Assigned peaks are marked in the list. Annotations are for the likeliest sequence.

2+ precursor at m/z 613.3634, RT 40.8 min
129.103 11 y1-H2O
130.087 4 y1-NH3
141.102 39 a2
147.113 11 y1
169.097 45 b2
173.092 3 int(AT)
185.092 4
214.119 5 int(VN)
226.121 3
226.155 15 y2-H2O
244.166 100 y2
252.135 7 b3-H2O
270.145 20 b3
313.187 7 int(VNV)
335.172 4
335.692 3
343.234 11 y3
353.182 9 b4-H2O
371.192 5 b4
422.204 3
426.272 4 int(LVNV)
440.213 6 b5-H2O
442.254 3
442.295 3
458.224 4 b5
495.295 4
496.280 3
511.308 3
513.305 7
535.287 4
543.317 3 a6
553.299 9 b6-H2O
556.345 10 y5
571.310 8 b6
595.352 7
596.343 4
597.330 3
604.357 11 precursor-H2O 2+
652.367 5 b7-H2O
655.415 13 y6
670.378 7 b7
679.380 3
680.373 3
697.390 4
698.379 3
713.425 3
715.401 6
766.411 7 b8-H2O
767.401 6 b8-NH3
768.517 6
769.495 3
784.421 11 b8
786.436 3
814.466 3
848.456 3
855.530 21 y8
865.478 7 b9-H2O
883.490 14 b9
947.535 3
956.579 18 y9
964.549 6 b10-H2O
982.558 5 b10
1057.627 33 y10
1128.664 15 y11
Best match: PATTSLVNVVPK, probability 0.99
PTMs: none
Formula: C55H96N14O17
Calculated mass: 1224.7078 Da
Bonds covered: 11 of 11
Organism: Homo sapiens
Precursor neutral mass: 1224.712 Da
Residues whose order the peaks leave open: none

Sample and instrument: In terms of species, the sample is from Homo sapiens. Precursor fragmentation: HCD.